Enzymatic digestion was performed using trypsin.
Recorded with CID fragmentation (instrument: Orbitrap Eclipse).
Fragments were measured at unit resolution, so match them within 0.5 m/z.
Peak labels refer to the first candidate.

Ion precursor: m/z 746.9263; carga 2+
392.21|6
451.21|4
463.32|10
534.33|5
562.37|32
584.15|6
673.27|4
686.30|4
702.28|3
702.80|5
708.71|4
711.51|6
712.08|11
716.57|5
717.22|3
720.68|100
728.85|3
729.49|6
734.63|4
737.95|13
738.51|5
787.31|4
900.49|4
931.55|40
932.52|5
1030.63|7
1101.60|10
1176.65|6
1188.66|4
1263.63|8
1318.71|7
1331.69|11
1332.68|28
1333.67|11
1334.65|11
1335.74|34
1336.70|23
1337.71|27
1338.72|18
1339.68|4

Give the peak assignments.
931.55 [y8+], 1101.60 [y10+ +AV], 392.21 [b1+ +(tmtpro)-S], 463.32 [b2+ +A], 562.37 [b3+ +V], 900.49 [b6+ +PQL], 1176.65 [b8+ +FE], 1318.71 [b10+ +AA], 534.33 [a3+], 737.95 [precursor-H2O++], 932.52 [y8+ isotope]

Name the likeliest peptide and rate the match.
#1 (tmtpro)-SAVPQLFEAAR (very strong, 99%)